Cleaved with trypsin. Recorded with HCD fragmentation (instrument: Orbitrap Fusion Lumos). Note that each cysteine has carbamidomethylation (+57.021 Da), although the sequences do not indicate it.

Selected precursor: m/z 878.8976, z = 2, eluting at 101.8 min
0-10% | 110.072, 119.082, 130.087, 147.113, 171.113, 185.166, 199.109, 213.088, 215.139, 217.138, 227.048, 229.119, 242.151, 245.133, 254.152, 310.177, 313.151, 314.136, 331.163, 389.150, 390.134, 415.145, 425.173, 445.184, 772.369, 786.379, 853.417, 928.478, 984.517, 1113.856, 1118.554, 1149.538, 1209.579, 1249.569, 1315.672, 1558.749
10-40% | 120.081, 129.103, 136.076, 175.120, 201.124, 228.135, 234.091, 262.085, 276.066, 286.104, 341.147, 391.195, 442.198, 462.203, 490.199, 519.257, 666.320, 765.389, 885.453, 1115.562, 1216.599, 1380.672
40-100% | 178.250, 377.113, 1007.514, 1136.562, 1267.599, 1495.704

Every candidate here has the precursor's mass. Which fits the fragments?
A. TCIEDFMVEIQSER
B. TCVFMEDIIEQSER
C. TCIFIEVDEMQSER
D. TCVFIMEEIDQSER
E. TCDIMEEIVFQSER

E fits best. Ion matches (b and y): 5 for A, 7 for B, 5 for C, 6 for D and 13 for E.

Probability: 99%
Peak annotations:
120.08 imm F
175.12 y1
201.12 int DI-28
217.14 int IM-28
229.12 int DI
234.09 a2
245.13 int IM
262.09 b2
276.07 int CD
377.11 b3
389.15 int CDI
390.13 int MEE
391.20 y3
462.20 a4
490.20 b4
519.26 y4
666.32 y5
765.39 y6
1007.51 y8
1118.55 y9-18
1136.56 y9
1249.57 y10-18
1267.60 y10
1380.67 y11
1495.70 y12